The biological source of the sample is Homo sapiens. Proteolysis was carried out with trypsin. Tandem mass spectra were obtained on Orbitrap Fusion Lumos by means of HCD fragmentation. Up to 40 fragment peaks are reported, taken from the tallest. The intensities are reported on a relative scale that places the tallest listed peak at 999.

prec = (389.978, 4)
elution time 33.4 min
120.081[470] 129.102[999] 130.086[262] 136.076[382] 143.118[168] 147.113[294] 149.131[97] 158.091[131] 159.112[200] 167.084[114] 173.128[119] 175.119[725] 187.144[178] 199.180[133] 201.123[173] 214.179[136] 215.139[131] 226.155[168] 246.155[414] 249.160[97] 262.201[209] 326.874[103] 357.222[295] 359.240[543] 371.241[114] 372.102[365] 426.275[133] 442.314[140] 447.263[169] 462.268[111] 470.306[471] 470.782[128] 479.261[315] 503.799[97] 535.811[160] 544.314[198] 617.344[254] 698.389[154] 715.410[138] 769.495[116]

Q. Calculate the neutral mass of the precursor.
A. 1555.883 Da, obtained as 4 × (m/z − 1.00728).

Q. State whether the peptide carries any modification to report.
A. Yes, the peptide is modified: oxidation on M5.

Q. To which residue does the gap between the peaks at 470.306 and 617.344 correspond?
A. The observed gap, 147.038, agrees with the residue mass of methionine (M) with oxidation, 147.035.

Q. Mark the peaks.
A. 120.081: b2-NH3++; 158.091: y1-NH3+; 173.128: internal-VT-CO; 175.119: y1+; 187.144: internal-TI-CO; 201.123: internal-VT; 215.139: internal-TI; 226.155: internal-PK; 246.155: y2+; 357.222: b3+; 359.240: y3+; 442.314: a4+; 462.268: y8-NH3++; 470.306: b4+; 470.782: y8++; 479.261: b8++; 535.811: b9++; 617.344: b5+; 698.389: y6-NH3+; 715.410: y6+

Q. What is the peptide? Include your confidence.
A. RVTIM[Oxidation]PKDIQLAR
P(correct): 99%

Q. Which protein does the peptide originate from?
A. Histone H3.3 (H3-3A, P84243), residues 117 to 129 (other genes whose proteins hold it: 4).

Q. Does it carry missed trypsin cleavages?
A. Number missed: 2, directly after R1 and K7.

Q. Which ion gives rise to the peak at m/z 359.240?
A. Ion y3+ is the peak at m/z 359.240: the last 3 residues (LAR), charge 1+.